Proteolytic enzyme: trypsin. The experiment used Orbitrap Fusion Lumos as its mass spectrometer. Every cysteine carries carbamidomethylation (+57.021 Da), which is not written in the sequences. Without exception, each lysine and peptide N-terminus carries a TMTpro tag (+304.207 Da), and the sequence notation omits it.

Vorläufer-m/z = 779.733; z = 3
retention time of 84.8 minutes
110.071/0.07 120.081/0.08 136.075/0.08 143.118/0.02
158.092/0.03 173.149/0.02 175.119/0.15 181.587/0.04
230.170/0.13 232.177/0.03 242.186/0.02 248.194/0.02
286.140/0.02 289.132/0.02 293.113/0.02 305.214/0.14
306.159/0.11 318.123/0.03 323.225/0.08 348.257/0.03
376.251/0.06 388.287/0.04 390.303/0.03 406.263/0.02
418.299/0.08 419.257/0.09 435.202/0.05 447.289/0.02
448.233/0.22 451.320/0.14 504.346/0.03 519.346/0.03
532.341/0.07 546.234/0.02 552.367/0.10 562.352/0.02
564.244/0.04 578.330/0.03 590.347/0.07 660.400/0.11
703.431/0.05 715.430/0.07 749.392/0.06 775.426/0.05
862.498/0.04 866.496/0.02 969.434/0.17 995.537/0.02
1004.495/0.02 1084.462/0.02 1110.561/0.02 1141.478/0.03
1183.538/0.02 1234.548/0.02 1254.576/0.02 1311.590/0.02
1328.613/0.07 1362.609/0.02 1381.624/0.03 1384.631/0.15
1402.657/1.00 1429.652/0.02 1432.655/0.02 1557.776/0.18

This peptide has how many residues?
Length: 14 residues.

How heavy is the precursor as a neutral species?
It comes to 2336.177 Da, via (m/z − 1.00728) × 3.

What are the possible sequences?
NLQDNDDDQLFYTK
ID confidence: 99%
Other possibilities: n/a

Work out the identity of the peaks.
  451.32 y(1)
  552.37 y(2)
  715.43 y(3)
  862.50 y(4)
  419.26 b(1)
  532.34 b(2)
  660.40 b(3)
  775.43 b(4)
  1004.50 b(6)
  1234.55 b(8)
  1362.61 b(9)
  504.35 a(2)
  120.08 imm. F
  136.08 imm. Y
  305.21 tag ion

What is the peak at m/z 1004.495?
The peak at m/z 1004.495 comes from b(6), that is, the first 6 residues (NLQDND), charge 1+.

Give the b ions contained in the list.
b1, b2, b3, b4, b6, b8 and b9.

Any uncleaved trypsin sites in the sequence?
No, none.